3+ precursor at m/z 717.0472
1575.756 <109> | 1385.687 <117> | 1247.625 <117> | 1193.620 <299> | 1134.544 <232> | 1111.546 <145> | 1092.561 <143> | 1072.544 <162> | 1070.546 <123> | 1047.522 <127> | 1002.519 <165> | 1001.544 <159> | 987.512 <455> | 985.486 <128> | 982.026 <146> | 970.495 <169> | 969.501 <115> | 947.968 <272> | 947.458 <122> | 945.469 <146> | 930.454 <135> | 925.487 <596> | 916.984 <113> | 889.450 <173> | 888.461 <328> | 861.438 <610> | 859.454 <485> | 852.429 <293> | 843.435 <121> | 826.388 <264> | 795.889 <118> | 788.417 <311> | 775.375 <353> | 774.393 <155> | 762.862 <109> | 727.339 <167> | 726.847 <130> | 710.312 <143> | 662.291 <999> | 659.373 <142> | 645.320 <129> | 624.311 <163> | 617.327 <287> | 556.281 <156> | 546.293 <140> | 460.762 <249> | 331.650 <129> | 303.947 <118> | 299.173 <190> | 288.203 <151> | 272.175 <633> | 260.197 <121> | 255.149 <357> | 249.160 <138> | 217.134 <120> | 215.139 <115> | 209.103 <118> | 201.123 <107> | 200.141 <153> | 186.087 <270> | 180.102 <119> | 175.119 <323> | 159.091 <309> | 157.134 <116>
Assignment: WLKGTQEITGDDRFELIK
Estimated probability: 90%
Molecular formula: C97H153N25O30
Precursor error: -0.8 ppm
Intensity explained: 28%
Taxon: Mus musculus
Peak annotations: {"260.197": "y2", "460.762": "y7++", "1092.561": "y9", "1193.620": "y10", "861.438": "y15++", "925.487": "y16++", "617.327": "y16+++", "982.026": "y17++", "843.435": "b7", "945.469": "b16++", "852.429": "y15-H2O++", "272.175": "a2", "159.091": "immonium W"}

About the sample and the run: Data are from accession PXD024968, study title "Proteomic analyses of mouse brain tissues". Species of origin: Mus musculus. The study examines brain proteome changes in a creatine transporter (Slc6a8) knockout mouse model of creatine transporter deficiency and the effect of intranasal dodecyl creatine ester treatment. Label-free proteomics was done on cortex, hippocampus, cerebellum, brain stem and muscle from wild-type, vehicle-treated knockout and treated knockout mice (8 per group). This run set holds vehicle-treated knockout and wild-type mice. The digest was prepared with trypsin. Spectra were acquired by HCD fragmentation; the instrument was Q Exactive HF.